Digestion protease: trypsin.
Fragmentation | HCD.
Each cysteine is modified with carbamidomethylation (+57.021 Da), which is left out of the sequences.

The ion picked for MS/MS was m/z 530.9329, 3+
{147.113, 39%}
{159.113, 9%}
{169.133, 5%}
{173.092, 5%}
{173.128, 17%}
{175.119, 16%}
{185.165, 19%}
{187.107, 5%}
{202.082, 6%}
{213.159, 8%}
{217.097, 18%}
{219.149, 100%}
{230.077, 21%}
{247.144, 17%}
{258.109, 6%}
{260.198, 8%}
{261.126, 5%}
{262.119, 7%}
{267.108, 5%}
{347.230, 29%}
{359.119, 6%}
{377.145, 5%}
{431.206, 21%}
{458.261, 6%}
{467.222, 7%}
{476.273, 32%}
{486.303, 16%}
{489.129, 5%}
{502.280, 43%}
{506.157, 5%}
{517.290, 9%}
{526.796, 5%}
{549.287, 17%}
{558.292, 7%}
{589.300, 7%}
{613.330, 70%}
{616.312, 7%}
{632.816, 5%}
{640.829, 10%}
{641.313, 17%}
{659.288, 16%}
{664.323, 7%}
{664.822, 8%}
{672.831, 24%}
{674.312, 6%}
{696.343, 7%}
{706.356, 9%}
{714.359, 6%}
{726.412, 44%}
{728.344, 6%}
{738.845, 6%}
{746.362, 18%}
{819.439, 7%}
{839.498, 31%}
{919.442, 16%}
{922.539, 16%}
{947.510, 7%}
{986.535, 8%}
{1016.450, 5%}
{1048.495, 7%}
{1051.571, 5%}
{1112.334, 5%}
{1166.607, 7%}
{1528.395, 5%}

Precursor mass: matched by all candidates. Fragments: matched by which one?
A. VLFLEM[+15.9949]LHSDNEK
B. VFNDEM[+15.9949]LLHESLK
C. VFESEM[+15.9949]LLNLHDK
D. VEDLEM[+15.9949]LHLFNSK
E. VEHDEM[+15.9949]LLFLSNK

B = VFNDEM[+15.9949]LLHESLK. b and y ion matches: 3 for A, 12 for B, 4 for C, 2 for D and 2 for E.

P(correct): 0.99
Peak identities: 219.149 a(2) | 613.330 y(5) | 726.412 y(6) | 147.113 y(1) | 476.273 y(4) | 839.498 y(7) | 347.230 y(3) | 672.831 y(11)++ | 230.077 int ND | 746.362 y(12)++ | 549.287 y(9)-H2O++ | 247.144 b(2) | 922.539 y(8)-CH4SO | 640.829 y(11)-CH4SO++ | 986.535 y(8) | 260.198 y(2) | 1166.607 y(10)-CH4SO | 262.119 int FN | 558.292 y(9)++ | 467.222 int LHES | 458.261 y(4)-H2O | 359.119 int NDE | 714.359 y(12)-CH4SO++ | 202.082 int ND-CO | 267.108 int HE | 506.157 int NDEM[+15.9949] | 377.145 int FND | 261.126 int M[+15.9949]L